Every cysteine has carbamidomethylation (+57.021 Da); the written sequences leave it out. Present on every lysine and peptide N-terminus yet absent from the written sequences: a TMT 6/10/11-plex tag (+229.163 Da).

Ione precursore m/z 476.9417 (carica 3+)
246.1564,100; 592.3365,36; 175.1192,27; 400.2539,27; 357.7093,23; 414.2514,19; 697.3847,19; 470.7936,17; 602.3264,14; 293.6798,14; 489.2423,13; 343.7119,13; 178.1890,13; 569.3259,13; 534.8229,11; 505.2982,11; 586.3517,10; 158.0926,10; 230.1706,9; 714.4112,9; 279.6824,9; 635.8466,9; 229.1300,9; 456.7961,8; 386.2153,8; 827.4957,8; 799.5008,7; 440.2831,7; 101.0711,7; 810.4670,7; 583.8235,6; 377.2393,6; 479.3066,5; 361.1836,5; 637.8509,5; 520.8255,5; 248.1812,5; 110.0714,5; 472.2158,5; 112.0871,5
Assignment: RAEQLLQDAR
How sure: 0.99
Competing matches: none in contention
PTMs: only the fixed ones
Mass error: -1.0 ppm
Share of listed intensity explained: 76%
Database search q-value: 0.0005
Source protein: Laminin subunit beta-2 (LAMB2, P55268)
Residues: 1582-1591
Species: Homo sapiens
Neutral mass: 1427.803 Da
Fragment ions: Imm-Q at 101.0711 | Imm-R-NH3 at 112.0871 | y1-NH3 at 158.0926 | y1 at 175.1192 | y2-NH3 at 229.1300 | whole tag at 230.1706 | y2 at 246.1564 | b3++ at 293.6798 | b4++ at 357.7093 | y3 at 361.1836 | b5++ at 414.2514 | b2-NH3 at 440.2831 | b6++ at 470.7936 | y4-NH3 at 472.2158 | y4 at 489.2423 | b7++ at 534.8229 | b3-NH3 at 569.3259 | b8-NH3++ at 583.8235 | b3 at 586.3517 | b8++ at 592.3365 | y5 at 602.3264 | b4-NH3 at 697.3847 | b4 at 714.4112 | a5 at 799.5008 | b5-NH3 at 810.4670 | b5 at 827.4957

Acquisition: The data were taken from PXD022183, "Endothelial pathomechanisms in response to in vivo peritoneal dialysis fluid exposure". Sample origin: Homo sapiens. The peptides result from digestion with trypsin. Spectra from Q Exactive, fragmentation method HCD.